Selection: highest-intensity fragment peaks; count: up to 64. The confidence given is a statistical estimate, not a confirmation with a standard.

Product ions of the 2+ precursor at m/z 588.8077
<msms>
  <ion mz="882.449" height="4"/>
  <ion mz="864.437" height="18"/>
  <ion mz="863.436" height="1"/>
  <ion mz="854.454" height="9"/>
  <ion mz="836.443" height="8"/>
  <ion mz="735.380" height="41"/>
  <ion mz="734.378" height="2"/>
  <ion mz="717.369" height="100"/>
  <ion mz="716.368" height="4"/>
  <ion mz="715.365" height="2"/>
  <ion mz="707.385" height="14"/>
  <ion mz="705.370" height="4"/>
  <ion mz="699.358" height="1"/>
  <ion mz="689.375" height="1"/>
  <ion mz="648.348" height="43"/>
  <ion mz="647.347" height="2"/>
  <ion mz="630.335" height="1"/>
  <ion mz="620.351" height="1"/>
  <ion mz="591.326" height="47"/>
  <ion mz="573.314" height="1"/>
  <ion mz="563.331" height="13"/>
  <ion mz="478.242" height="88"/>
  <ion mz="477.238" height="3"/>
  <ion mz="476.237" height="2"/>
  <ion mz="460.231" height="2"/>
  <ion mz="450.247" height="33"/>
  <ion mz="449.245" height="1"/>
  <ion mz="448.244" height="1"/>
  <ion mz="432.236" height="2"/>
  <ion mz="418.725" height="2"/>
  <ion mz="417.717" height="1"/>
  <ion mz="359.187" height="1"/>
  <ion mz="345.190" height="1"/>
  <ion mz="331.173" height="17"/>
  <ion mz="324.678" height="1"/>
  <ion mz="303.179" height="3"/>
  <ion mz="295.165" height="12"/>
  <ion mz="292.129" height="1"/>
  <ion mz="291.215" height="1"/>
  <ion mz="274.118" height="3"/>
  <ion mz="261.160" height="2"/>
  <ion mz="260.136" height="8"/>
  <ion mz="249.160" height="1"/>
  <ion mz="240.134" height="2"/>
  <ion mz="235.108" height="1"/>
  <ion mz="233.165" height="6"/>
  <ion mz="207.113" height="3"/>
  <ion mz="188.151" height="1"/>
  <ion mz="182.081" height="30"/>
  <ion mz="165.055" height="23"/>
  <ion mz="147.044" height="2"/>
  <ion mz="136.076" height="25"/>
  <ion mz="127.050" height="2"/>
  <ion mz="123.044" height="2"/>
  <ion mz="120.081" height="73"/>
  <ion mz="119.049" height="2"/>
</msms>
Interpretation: (itraq4)-DAFLGSFLY
Reliability: almost certain
Also possible: none
Elemental formula: C55[13C]3H81N10[15N]O15 | Calculated monoisotopic mass: 1175.5985 Da | Explained intensity: 89% | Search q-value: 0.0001 | Taxon: Bos taurus | Precursor neutral mass: 1175.601 Da | Residues whose order the peaks leave open: none
Explained peaks: 120.081: imm. F | 136.076: imm. Y | 182.081: y1 | 207.113: internal-SF-CO | 233.165: internal-FL-CO | 235.108: internal-SF | 260.136: b1 | 261.160: internal-FL | 274.118: internal-GSF-H2O | 292.129: internal-GSF | 295.165: y2 | 303.179: a2 | 331.173: b2 | 450.247: a3 | 460.231: b3-H2O | 478.242: b3 | 563.331: a4 | 573.314: b4-H2O | 591.326: b4 | 620.351: a5 | 630.335: b5-H2O | 648.348: b5 | 707.385: a6 | 717.369: b6-H2O | 735.380: b6 | 854.454: a7 | 864.437: b7-H2O | 882.449: b7

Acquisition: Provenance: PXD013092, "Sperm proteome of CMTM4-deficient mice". Sample organism: Mus musculus. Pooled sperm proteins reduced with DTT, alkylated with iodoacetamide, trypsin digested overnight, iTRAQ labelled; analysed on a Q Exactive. Sample conditions: material: sperm; itraq mix: Cmtm4 knockout and wild type. The proteins underwent trypsin digestion. Measurements were performed with Q Exactive as the instrument.